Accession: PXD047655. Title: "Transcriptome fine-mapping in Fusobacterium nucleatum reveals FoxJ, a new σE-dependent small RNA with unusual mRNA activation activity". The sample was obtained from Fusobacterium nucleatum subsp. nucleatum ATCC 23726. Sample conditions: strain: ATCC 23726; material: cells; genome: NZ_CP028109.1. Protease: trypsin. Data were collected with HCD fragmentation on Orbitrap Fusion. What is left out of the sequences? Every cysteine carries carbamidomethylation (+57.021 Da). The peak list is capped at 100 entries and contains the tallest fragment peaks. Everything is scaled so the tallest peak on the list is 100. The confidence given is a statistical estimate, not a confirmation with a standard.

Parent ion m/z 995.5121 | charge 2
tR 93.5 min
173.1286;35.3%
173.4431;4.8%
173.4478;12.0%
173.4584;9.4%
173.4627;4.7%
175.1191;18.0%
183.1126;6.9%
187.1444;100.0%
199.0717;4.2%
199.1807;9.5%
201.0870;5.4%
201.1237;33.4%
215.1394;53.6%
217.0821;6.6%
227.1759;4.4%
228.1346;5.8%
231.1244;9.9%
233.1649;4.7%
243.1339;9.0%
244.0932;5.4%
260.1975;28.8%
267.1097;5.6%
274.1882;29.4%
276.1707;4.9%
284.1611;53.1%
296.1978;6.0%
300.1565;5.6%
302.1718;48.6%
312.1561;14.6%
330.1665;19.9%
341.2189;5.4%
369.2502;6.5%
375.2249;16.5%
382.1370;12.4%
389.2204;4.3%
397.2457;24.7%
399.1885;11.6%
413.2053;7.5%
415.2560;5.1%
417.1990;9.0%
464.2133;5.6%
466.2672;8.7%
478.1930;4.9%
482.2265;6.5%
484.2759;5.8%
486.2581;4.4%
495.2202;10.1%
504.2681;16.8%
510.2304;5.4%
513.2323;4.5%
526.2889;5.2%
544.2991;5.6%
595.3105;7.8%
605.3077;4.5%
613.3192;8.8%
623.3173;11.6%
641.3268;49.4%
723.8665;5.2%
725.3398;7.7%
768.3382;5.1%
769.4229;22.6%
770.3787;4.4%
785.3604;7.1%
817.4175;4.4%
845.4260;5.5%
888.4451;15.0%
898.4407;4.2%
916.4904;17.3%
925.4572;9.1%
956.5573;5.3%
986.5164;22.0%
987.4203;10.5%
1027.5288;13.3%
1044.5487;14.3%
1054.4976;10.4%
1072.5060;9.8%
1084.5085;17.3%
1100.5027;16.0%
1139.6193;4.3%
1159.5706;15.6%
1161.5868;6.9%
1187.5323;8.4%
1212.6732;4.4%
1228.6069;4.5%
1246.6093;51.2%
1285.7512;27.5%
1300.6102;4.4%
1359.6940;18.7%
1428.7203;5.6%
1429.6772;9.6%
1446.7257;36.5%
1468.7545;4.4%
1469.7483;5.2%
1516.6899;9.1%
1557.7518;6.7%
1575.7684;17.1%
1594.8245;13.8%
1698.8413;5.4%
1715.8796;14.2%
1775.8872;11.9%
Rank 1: TISLESLSDQFKHEDLK
Reliability: 99%
Mods: none | Elemental formula: C87H140N22O31 | Calculated mass: 1989.0055 Da | Share of listed intensity explained: 68% | Bonds covered: 14 of 16 | Protein match: Translation initiation factor IF-2 (infB, Q8R5Z1) | Location: 518-534 | Protein's organism: Fusobacterium nucleatum
Peak annotations:
173.13: IS-CO internal
183.11: IS-H2O internal
187.14: a2
199.07: ES-H2O internal
201.12: IS internal
215.14: b2
217.08: ES internal
243.13: LE internal
244.09: DQ internal
260.20: y2
267.11: HE internal
276.17: FK internal
284.16: b3-H2O
302.17: b3
312.16: SLE-H2O internal
330.17: SLE internal
375.22: y3
382.14: HED internal
397.25: b4-H2O
415.26: b4
417.20: SLES internal
478.19: SDQF internal
486.26: y4-H2O
495.22: HEDL internal
504.27: y4
510.23: KHED internal
526.29: b5-H2O
544.30: b5
613.32: b6-H2O
623.32: y5-H2O
641.33: y5
723.87: y12++
769.42: y6
888.45: y15++
916.49: y7
986.52: p-H2O++
1027.53: y8-NH3
1044.55: y8
1159.57: y9
1228.61: y10-H2O
1246.61: y10
1359.69: y11
1428.72: y12-H2O
1446.73: y12
1468.75: b13-H2O
1469.75: b13-H2O M+1
1557.75: y13-H2O
1575.77: y13
1775.89: y15